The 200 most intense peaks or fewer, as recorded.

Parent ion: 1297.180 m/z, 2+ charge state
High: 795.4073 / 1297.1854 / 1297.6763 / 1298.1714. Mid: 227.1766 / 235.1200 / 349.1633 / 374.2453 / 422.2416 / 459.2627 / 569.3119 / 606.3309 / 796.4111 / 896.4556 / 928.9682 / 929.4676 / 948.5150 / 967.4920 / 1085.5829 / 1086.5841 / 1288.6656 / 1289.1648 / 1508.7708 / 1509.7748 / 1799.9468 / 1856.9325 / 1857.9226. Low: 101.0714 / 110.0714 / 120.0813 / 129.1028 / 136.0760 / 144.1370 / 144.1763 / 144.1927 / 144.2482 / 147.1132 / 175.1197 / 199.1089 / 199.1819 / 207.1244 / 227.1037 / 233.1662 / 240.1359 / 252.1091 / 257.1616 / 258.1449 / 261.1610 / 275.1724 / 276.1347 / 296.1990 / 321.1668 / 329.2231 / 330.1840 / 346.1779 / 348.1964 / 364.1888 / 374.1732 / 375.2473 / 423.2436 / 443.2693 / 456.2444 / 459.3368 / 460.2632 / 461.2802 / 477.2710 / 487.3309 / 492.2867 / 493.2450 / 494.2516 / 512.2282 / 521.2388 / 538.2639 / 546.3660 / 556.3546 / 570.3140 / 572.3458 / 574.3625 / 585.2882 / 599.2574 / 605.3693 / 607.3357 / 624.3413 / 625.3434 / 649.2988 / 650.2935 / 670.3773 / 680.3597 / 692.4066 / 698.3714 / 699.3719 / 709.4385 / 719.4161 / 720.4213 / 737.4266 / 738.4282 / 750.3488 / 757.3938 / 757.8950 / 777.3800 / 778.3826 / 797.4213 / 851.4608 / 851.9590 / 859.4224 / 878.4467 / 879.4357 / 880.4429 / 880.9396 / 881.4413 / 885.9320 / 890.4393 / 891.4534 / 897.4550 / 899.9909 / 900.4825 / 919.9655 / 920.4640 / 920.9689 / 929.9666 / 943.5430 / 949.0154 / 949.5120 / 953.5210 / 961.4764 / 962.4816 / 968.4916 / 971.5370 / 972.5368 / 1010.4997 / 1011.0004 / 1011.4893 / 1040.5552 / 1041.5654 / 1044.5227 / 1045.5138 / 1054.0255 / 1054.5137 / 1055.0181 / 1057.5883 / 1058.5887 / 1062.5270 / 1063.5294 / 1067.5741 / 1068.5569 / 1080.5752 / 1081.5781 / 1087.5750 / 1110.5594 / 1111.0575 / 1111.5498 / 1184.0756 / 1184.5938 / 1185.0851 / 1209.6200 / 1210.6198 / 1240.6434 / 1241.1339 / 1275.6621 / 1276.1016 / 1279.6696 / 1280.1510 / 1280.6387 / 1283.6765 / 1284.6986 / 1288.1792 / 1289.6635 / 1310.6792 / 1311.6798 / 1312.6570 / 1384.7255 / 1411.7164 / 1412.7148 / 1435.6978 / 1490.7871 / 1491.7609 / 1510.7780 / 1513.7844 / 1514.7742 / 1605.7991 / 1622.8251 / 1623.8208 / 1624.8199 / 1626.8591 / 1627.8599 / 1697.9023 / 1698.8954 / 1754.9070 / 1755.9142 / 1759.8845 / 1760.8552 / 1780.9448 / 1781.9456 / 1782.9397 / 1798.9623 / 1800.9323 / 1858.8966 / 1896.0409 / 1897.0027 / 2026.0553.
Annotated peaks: y(1) 147.1132 | y(2) 275.1724 | y(3) 422.2416 | y(4) 569.3119 | y(6) 795.4073 | y(7) 896.4556 | y(8) 967.4920 | y(9) 1080.5752 | y(10) 1209.6200 | y(11) 1310.6792 | y(12) 1411.7164 | y(13) 1508.7708 | y(14) 1622.8251 | y(15) 1759.8845 | y(15)²⁺ 880.4429 | y(16) 1856.9325 | y(16)²⁺ 928.9682 | y(17)²⁺ 1010.4997 | y(18)²⁺ 1054.0255 | y(19)²⁺ 1110.5594 | y(21)²⁺ 1240.6434 | b(2) 227.1766 | b(3) 374.2453 | b(4) 487.3309 | b(5) 574.3625 | b(6) 737.4266 | b(8) 971.5370 | b(9) 1085.5829 | b(11) 1283.6765 | b(12) 1384.7255 | b(13) 1513.7844 | b(13)²⁺ 757.3938 | b(14) 1626.8591 | b(15) 1697.9023 | b(16) 1798.9623 | y(1)-H2O 129.1028 | y(2)-H2O 257.1616 | y(2)-NH3 258.1449 | y(6)-NH3 778.3826 | y(7)-H2O 878.4467 | y(7)-NH3 879.4357 | y(14)-NH3 1605.7991 | y(16)-H2O²⁺ 919.9655 | y(16)-NH3²⁺ 920.4640 | b(5)-H2O 556.3546 | b(6)-H2O 719.4161 | b(8)-H2O 953.5210 | b(9)-H2O 1067.5741 | b(9)-NH3 1068.5569 | b(16)-H2O 1780.9448 | a(2) 199.1819 | a(4) 459.3368 | a(5) 546.3660 | a(8) 943.5430 | a(9) 1057.5883 | p-H2O²⁺ 1288.1792 | p-NH3²⁺ 1288.6656 | p²⁺ 1297.1854 | PT internal 199.1089 | PH-CO internal 207.1244 | PE internal 227.1037 | LF-CO internal 233.1662 | PH internal 235.1200 | HN internal 252.1091 | LF internal 261.1610 | FQ internal 276.1347 | FLS-H2O internal 330.1840 | LSY-H2O internal 346.1779 | FLS internal 348.1964 | PHN internal 349.1633 | LSY internal 364.1888 | PEF internal 374.1732 | LFLS internal 461.2802 | YPHN internal 512.2282 | PEFF internal 521.2388 | PEFFQ internal 649.2988 | imm Q 101.0714 | imm H 110.0714 | imm F 120.0813 | imm Y 136.0760 | b(3) iso1 375.2473 | y(3) iso1 423.2436 | y(4) iso1 570.3140 | b(6)-H2O iso1 720.4213 | b(6) iso1 738.4282 | b(13)²⁺ iso1 757.8950 | y(6) iso1 796.4111 | y(6) iso2 797.4213 | y(15)²⁺ iso1 880.9396 | y(15)²⁺ iso2 881.4413 | y(7) iso1 897.4550 | y(16)-NH3²⁺ iso1 920.9689 | y(16)²⁺ iso1 929.4676 | y(16)²⁺ iso2 929.9666 | y(8) iso1 968.4916 | b(8) iso1 972.5368 | y(17)²⁺ iso1 1011.0004 | a(9) iso1 1058.5887 | y(9) iso1 1081.5781 | b(9) iso1 1086.5841 | y(19)²⁺ iso1 1111.0575 | y(19)²⁺ iso2 1111.5498 | y(10) iso1 1210.6198 | p-NH3²⁺ iso1 1289.1648 | p-NH3²⁺ iso2 1289.6635 | y(11) iso1 1311.6798 | y(12) iso1 1412.7148 | y(13) iso1 1509.7748 | y(13) iso2 1510.7780 | y(14) iso1 1623.8208 | y(14) iso2 1624.8199 | b(14) iso1 1627.8599 | b(15) iso1 1698.8954 | b(16)-H2O iso1 1781.9456 | b(16)-H2O iso2 1782.9397 | y(16) iso1 1857.9226
Likeliest peptide: LLFLSYPHNPTTELATPEFFQK
Est. probability: 0.99
Elemental formula: C124H181N27O34; Calculated monoisotopic mass: 2592.3264 Da; Intensity explained: 61%; Bonds covered: 20 of 21; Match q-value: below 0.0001; From protein: Aminotransferase (DVU_0891, Q72DN8); Position in protein: 170-191; Measured neutral mass: 2592.345 Da

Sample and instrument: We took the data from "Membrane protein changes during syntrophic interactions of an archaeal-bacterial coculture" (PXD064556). Organisms in this study: Nitratidesulfovibrio vulgaris str. Hildenborough and Methanococcus maripaludis S2. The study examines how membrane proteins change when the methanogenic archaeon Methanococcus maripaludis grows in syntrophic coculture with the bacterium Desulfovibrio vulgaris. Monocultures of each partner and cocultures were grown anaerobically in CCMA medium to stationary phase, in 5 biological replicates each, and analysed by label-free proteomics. Proteins were proteolysed with trypsin. Spectra were recorded on Orbitrap Exploris 480 using HCD fragmentation.